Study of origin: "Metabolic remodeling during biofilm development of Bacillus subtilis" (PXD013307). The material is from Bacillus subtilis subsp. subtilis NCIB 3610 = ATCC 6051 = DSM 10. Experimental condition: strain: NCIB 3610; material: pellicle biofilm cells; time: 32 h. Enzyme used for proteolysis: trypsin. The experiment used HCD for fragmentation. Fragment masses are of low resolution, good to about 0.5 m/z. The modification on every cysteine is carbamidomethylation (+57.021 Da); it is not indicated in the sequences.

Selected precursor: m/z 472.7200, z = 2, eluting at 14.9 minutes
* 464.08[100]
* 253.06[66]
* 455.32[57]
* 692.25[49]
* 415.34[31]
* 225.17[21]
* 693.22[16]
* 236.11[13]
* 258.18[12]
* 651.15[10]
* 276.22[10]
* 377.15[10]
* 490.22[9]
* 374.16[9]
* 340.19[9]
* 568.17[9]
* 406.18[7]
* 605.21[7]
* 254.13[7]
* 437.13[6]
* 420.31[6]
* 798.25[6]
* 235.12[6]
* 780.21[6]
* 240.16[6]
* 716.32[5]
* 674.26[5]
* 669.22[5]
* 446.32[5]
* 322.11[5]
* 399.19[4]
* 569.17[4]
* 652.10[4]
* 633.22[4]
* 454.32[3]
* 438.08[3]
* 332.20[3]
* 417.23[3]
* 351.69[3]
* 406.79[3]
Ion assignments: 225.17 (a(2)); 235.12 (b(2)-H2O); 253.06 (b(2)); 258.18 (y(2)-H2O); 276.22 (y(2)); 322.11 (b(3)-H2O); 340.19 (b(3)); 377.15 (y(3)); 415.34 (y(7)(2+)); 437.13 (b(4)-H2O); 464.08 (precursor-H2O(2+)); 490.22 (y(4)); 568.17 (b(5)); 569.17 (b(5) M+1); 605.21 (y(5)); 651.15 (b(6)-H2O); 652.10 (b(6)-H2O M+1); 669.22 (b(6)); 674.26 (y(6)-H2O); 692.25 (y(6)); 693.22 (y(6) M+1); 780.21 (b(7)-H2O); 798.25 (b(7))
Likeliest peptide: DHSDLTEK
Confidence in the match: 99%
Could also be: -
Modified residues: none
Chemical formula: C38H61N11O17
Intensity explained: 74%
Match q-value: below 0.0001
Protein match: Iron uptake system component EfeM (efeM, P39596)
Residues: 324-331
Residues the ladder does not order: none